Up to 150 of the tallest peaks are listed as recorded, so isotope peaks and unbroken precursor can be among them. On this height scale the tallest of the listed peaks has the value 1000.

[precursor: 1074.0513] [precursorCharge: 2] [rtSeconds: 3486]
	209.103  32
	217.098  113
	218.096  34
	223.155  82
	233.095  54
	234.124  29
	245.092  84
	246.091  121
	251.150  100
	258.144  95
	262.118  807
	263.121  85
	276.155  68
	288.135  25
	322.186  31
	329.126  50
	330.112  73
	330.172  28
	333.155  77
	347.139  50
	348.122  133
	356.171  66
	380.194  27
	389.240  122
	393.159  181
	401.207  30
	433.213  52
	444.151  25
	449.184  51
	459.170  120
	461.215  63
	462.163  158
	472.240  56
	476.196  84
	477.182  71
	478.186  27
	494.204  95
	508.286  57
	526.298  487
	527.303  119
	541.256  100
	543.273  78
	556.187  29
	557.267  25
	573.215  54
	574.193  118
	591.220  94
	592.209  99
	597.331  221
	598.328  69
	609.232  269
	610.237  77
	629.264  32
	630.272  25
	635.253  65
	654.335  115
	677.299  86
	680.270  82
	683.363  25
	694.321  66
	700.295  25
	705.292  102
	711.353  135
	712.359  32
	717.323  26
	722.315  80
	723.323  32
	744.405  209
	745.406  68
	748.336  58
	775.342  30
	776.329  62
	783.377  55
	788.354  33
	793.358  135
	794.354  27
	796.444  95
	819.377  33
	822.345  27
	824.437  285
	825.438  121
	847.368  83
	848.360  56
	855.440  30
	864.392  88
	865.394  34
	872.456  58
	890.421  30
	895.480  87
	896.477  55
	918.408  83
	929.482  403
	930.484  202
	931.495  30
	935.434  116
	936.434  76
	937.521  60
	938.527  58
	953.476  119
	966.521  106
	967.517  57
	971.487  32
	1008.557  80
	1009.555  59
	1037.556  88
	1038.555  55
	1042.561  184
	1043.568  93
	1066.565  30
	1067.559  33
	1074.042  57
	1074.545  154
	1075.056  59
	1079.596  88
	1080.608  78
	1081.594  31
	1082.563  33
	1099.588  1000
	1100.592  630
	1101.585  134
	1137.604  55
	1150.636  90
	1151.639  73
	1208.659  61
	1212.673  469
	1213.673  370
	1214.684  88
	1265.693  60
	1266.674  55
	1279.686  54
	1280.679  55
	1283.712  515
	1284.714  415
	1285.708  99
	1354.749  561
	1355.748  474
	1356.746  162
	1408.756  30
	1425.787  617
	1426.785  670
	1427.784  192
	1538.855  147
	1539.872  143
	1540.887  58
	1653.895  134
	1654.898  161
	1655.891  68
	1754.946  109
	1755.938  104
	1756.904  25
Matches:
1. FNMTDIAAAIGLGQFAHIEK | 0.99
Modified residues: none
Elemental formula: C97H151N25O28S
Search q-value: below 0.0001
Precursor neutral mass: 2146.088 Da
Order taken from the database: F1-N2, E19-K20
Annotation:
ion	m/z
y10	1099.588
b2	262.118
y14 13C	1426.785
y10 13C	1100.592
y14	1425.787
y13	1354.749
y12	1283.712
y4	526.298
y13 13C	1355.748
y11	1212.673
y12 13C	1284.714
y8	929.482
y11 13C	1213.673
b5	609.232
y5	597.331
y6	744.405
y8 13C	930.484
y14 13C2	1427.784
y9	1042.561
b3	393.159
y13 13C2	1356.746
y16 13C	1654.898
int NMTD	462.163
y15	1538.855
b7	793.358
y16	1653.895
int MTD	348.122
y3	389.240
int NM	246.091
y4 13C	527.303
b9	935.434
y17	1754.946
y17 13C	1755.938
b6-NH3	705.292
int HI	251.150
b5-NH3	592.209
y12 13C2	1285.708
b4	494.204
y2-H2O	258.144
b5-H2O	591.220
y9 13C	1043.568
b8	864.392
y11 13C2	1214.684
b2 13C	263.121
b2-NH3	245.092
b4-H2O	476.196
b9-NH3	918.408
b8-NH3	847.368
int HI-CO	223.155
b6	722.315
b5 13C	610.237
int GQF	333.155
b9 13C	936.434
int MTD-H2O	330.112
b4-NH3	477.182
y6 13C	745.406
y2	276.155
y16 13C2	1655.891
a6	694.321
int FAH	356.171
b7-NH3	776.329
y12-H2O	1265.693
y7	872.456
y4-H2O	508.286
y12-NH3	1266.674
int MT	233.095
int NMT-H2O	329.126
int NMT	347.139
int NM-CO	218.096
b8 13C	865.394
y10-NH3	1082.563
b6 13C	723.323
int AH	209.103
int AHI	322.186
y14-NH3	1408.756
y8 13C2	931.495
b7-H2O	775.342
y7-NH3	855.440
a2	234.124
b4-NH3 13C	478.186
int HIE	380.194

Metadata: Digestion of the proteins employed trypsin. Mass spectrometer used: Q Exactive.